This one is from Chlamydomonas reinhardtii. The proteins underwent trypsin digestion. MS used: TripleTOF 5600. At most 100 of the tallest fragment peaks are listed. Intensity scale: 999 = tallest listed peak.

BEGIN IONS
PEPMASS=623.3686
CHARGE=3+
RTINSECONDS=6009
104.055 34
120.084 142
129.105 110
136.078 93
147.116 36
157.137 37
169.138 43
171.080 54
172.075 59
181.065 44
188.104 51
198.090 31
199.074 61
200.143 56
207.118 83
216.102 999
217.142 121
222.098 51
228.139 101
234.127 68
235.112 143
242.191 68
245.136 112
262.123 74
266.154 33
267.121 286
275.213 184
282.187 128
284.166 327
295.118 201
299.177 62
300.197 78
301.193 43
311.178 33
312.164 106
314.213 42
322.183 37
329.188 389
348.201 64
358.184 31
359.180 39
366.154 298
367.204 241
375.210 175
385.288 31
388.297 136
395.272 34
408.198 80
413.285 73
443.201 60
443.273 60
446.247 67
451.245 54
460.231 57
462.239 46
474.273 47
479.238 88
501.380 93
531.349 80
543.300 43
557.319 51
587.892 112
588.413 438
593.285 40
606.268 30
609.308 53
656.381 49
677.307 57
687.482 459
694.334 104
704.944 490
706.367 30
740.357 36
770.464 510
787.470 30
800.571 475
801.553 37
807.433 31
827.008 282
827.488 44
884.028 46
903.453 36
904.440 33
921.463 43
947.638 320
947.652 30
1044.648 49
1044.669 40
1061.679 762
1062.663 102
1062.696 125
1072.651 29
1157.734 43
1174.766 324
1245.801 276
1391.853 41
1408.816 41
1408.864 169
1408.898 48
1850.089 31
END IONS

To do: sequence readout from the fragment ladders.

In neutral form, the 3+ precursor at m/z 623.3686 has a mass of 1867.084 Da.

The y ions, taken from the C-terminus, build up from water plus a proton (19.018):
y1 147.116: +128.098 = K
y2 275.213: +128.097 = K
y3 388.297: +113.084 = L/I
y4 501.380: +113.083 = L/I
y5 588.413: +87.033 = S
y6 687.482: +99.069 = V
y7 800.571: +113.089 = L/I
y8 947.638: +147.067 = F
y9 1061.679: +114.041 = N
y10 1174.766: +113.087 = L/I
y11 1245.801: +71.035 = A
y12 1408.864: +163.063 = Y
From the final y ion to the whole peptide (MH+): 459.23 = an unassigned stretch

The b series is read from the N-terminus and starts from a proton (1.007):
b2 216.102: +215.095 = maybe N + T, or Q + S; order not shown
b3 329.188: +113.086 = L/I
b4 460.231: +131.043 = M
b6 694.334: +234.103 = maybe A + Y, or F + S, or H + P; order not shown
b7 807.433: +113.099 = L/I
b8 921.463: +114.030 = N

Sequence with mass gaps: <gap 215.095>LMYALNFLVSLLKK. Read L as L or I.

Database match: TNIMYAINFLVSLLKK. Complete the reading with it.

215.095 = TN (calculated 215.091)
Its calculated mass is 1867.064 Da, and the precursor gives 1867.084.

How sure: 99%
What each peak is:
immonium M 104.055
immonium F 120.084
y1-H2O 129.105
immonium Y 136.078
y1 147.116
a2 188.104
b2-H2O 198.090
b2-NH3 199.074
internal-NI-CO 200.143
internal-YA-CO 207.118
b2 216.102
internal-IM-CO 217.142
internal-NI 228.139
internal-NF-CO 234.127
internal-YA 235.112
internal-LK 242.191
internal-IM 245.136
internal-NF 262.123
internal-MY-CO 267.121
y2 275.213
internal-LVS-H2O 282.187
internal-MY 295.118
internal-AIN 299.177
internal-LVS 300.197
a3 301.193
b3-H2O 311.178
b3-NH3 312.164
internal-SLL 314.213
b3 329.188
internal-NIM 359.180
internal-MYA 366.154
internal-INF 375.210
y3 388.297
internal-IMY 408.198
internal-LVSL 413.285
b4-NH3 443.201
internal-AINF 446.247
b4 460.231
internal-YAIN 462.239
internal-IMYA 479.238
y4 501.380
y9 2+ 531.349
y10 2+ 587.892
y5 588.413
b5-NH3 606.268
b6-NH3 677.307
y6 687.482
b6 694.334
y12 2+ 704.944
y13 2+ 770.464
y7 800.571
b7 807.433
y14 2+ 827.008
y15 2+ 884.028
b8-H2O 903.453
b8-NH3 904.440
b8 921.463
y8 947.638
y9-NH3 1044.648
y9 1061.679
y10-NH3 1157.734
y10 1174.766
y11 1245.801
y12-NH3 1391.853
y12 1408.864